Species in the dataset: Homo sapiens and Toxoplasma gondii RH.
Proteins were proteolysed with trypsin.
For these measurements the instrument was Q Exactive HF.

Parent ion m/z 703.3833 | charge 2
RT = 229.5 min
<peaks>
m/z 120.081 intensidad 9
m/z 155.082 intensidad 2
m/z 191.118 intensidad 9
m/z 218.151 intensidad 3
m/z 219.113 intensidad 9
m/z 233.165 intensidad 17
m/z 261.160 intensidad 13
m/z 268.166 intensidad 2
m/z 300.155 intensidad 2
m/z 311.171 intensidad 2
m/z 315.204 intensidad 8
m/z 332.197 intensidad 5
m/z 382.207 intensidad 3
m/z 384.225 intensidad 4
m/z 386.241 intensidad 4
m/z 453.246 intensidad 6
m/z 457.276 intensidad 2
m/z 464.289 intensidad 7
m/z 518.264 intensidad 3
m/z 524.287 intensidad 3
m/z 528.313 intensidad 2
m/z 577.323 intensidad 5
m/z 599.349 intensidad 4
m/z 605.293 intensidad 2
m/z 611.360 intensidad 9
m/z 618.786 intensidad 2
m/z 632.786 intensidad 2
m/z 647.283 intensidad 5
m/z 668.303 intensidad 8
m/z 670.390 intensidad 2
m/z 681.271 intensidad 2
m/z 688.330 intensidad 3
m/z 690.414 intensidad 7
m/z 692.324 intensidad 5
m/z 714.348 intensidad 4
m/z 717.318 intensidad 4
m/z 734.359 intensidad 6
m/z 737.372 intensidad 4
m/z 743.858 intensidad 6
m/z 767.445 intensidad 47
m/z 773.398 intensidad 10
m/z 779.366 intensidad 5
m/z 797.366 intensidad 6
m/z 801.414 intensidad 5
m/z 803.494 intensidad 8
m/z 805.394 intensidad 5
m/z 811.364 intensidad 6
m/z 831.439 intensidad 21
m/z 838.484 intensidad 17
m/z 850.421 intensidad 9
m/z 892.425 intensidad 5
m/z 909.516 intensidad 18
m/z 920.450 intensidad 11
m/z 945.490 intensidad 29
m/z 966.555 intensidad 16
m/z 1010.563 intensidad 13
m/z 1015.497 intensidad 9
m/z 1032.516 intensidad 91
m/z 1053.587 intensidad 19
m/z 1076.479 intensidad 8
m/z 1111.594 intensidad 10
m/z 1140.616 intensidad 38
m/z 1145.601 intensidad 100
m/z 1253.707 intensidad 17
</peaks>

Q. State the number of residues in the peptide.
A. Its length is 12 residues.

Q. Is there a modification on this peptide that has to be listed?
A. No, none.

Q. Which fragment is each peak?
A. 120.081: F immonium | 218.151: y2 | 233.165: a2 | 261.160: b2 | 464.289: y4 | 611.360: y5 | 831.439: y7 | 945.490: y8 | 1015.497: y9-NH3 | 1032.516: y9 | 1145.601: y10

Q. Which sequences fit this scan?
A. {"FLLSNGYFFVAK": "99%"}

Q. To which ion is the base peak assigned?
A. m/z 1145.601 is identified as y10, representing the last 10 residues (LSNGYFFVAK), charge 1+.

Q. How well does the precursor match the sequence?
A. Calculation gives m/z 703.3794, hence an error of +5.6 ppm.